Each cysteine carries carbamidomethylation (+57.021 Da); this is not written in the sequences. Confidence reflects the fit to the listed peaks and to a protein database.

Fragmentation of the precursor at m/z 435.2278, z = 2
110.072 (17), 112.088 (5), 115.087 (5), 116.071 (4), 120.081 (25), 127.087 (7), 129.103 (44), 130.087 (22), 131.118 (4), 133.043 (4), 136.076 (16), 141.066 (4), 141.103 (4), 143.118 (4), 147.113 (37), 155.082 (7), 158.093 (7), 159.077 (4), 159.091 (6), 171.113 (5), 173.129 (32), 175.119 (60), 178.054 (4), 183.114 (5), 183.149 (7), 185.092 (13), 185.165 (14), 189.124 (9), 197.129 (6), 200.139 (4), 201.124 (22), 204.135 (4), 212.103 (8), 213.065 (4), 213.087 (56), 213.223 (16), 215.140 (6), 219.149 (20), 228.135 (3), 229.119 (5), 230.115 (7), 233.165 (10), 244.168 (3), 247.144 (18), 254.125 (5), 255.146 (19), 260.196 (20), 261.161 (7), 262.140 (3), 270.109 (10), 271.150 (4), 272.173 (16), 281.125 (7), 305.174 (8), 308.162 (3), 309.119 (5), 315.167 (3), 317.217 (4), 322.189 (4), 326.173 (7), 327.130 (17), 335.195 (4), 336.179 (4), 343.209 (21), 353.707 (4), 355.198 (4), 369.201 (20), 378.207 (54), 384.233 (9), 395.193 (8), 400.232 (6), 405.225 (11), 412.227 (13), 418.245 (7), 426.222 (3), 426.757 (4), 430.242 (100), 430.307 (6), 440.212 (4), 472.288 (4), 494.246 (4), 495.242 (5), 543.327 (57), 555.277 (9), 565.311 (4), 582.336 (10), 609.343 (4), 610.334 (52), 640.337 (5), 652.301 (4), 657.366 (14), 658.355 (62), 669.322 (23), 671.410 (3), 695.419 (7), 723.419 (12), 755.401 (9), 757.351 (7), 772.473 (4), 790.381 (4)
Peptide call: GGPDLSAPR (high, 99%)
Modifications: none; Calculated monoisotopic mass: 868.4403 Da; Error: +0.9 ppm; Cleavages seen: 7 of 8; From protein: Cubilin (cubn, A0A8M9PME6); Order not fixed by the main ion series: none
Fragment ions: immonium R-17 = 112.09; y1-17 = 158.09; y1 = 175.12; b3 = 212.10; y2-17 = 255.15; internal-GPD = 270.11; y2 = 272.17; b4-18 = 309.12; internal-PDL = 326.17; b4 = 327.13; y3 = 343.21; y7-18^2 = 369.20; y7^2 = 378.21; y4-18 = 412.23; precursor-18^2 = 426.22; y4 = 430.24; b5 = 440.21; y5 = 543.33; y6-18 = 640.34; y6 = 658.36; y7 = 755.40

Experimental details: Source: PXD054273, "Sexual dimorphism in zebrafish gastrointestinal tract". Sample: Danio rerio. Recorded for this sample: material: gastrointestinal tract. Enzyme used for proteolysis: trypsin. Run on Q Exactive HF, fragmented with HCD.